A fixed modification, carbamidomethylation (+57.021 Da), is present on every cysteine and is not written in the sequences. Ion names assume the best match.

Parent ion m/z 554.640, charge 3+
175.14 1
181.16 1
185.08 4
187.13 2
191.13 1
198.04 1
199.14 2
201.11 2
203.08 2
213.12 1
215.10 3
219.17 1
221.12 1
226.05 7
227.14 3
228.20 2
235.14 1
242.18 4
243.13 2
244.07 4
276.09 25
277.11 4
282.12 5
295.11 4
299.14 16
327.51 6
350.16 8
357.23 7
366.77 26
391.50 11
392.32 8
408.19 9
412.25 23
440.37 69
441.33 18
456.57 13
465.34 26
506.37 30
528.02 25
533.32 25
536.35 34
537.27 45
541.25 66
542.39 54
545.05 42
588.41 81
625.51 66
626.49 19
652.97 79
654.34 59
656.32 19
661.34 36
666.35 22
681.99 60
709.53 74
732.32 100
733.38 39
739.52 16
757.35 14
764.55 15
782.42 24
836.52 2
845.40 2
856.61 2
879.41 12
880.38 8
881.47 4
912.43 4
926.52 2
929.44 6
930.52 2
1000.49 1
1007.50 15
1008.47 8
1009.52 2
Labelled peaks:
440.37 y6++
541.25 b4
654.34 b5
465.34 b7++
782.42 b6
412.25 y9+++
391.50 b6++
929.44 b7
912.43 b7-NH3
930.52 b7 iso1
Best hit: WKILLQFQCRNR
Certainty: 70%
Also possible: other (30%)
Neutral mass: 1660.898 Da

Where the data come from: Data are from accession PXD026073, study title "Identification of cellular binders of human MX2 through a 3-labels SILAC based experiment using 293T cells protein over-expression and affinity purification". The sample comes from Homo sapiens. Conditions of this sample: strain: 293T; material: cell lysate; extract: streptavidin affinity purification. Digestion of the proteins employed trypsin. Run on LTQ Orbitrap Velos. Fragment m/z values are accurate only to about 0.5.